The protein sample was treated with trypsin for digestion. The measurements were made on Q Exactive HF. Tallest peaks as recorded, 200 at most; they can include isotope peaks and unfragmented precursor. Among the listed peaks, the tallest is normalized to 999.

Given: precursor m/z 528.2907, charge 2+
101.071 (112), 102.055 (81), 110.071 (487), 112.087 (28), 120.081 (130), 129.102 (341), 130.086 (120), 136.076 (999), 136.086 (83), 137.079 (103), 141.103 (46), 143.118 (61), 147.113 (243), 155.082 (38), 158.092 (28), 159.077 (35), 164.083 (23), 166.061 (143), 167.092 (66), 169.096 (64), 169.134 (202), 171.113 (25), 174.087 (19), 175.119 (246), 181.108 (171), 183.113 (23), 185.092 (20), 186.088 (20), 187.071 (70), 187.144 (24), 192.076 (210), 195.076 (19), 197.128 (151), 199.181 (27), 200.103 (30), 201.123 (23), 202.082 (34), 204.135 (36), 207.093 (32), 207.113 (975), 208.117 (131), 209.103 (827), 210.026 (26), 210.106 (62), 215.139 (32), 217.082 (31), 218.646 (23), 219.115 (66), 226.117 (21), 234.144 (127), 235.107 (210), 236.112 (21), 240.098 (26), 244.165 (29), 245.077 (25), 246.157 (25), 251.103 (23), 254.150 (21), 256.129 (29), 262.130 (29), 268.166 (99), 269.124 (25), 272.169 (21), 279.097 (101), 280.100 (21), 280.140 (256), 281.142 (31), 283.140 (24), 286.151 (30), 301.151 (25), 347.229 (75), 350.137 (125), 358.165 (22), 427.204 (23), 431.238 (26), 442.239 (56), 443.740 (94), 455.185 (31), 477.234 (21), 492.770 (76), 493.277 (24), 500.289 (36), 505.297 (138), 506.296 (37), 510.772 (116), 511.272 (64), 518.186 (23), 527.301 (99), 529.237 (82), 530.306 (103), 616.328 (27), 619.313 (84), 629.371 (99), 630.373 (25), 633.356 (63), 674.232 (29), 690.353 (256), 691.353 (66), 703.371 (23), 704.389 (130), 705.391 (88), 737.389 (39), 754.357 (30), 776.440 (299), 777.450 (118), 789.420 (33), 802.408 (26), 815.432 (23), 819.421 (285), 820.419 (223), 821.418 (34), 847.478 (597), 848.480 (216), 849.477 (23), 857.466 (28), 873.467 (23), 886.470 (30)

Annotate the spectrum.
175.119 (y1 +R), 431.238 (y3 +QQ), 530.306 (y4 +V), 629.371 (y5 +V), 776.440 (y6 +F), 847.478 (y7 +A), 492.770 (y8++ +H), 209.103 (b2 +AH), 280.140 (b3 +A), 427.204 (b4 +F), 158.092 (y1-NH3), 286.151 (y2-NH3), 262.130 (b3-H2O), 181.108 (a2), 101.071 (immonium Q), 110.071 (immonium H), 112.087 (immonium R-NH3), 120.081 (immonium F), 210.106 (b2 isotope), 281.142 (b3 isotope), 630.373 (y5 isotope), 777.450 (y6 isotope), 848.480 (y7 isotope), 849.477 (y7 2nd isotope)

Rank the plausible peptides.
  AHAFVVQQR	almost certain, 99%

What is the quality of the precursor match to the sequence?
The expected m/z is 528.2909, making the error -0.3 ppm.

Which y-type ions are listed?
y1, y3, y4, y5, y6, y7 and y8.

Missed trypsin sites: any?
Zero.